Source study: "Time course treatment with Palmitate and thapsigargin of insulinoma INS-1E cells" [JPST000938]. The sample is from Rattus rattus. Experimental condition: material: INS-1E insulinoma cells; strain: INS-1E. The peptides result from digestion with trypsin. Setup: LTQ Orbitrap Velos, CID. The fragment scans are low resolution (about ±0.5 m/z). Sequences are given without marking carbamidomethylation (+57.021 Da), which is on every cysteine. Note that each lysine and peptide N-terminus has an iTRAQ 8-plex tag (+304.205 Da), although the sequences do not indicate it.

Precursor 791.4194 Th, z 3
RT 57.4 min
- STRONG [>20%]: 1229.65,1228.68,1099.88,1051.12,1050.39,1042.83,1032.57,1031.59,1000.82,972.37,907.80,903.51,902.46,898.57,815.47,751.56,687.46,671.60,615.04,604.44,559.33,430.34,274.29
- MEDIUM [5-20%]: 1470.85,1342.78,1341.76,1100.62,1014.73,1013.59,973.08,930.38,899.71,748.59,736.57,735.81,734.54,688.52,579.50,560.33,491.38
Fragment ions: y2 +VR at 274.29; y4 +GV at 430.34; y5 +E at 559.33; y6 +Q at 687.46; y7 +Q at 815.47; y8 +S at 902.46; y9 +E at 1031.59; b2 +SV at 491.38; b3 +L at 604.44; b4 +F at 751.56; b5 +F at 898.57; b7 +SG at 1042.83; b8^2 +D at 579.50; b9 +A at 1228.68; b9^2 at 615.04; b10 +L at 1341.76; b10^2 at 671.60; b11 +E at 1470.85; b11^2 at 735.81; b14^2 +SQQ at 907.80; b15^2 +E at 972.37; b16^2 +G at 1000.82; b17^2 +V at 1050.39; b18^2 +V at 1099.88; y9-18 at 1013.59; b4-17 at 734.54; y5 M+1 at 560.33; y6 M+1 at 688.52; b5 M+1 at 899.71; y8 M+1 at 903.51; y9 M+1 at 1032.57; b9 M+1 at 1229.65; b10 M+1 at 1342.78
Potential peptides: {"SVLFFSGDALESQQEGVVR": "99%"}
Modifications: only the fixed ones
Formula: C98[13C]7H166N27[15N]O34
Calculated mass: 2371.2326 Da
Backbone bonds with an ion: 16 of 18
Measured neutral mass: 2371.236 Da
Order taken from the database: S1-V2, S6-G7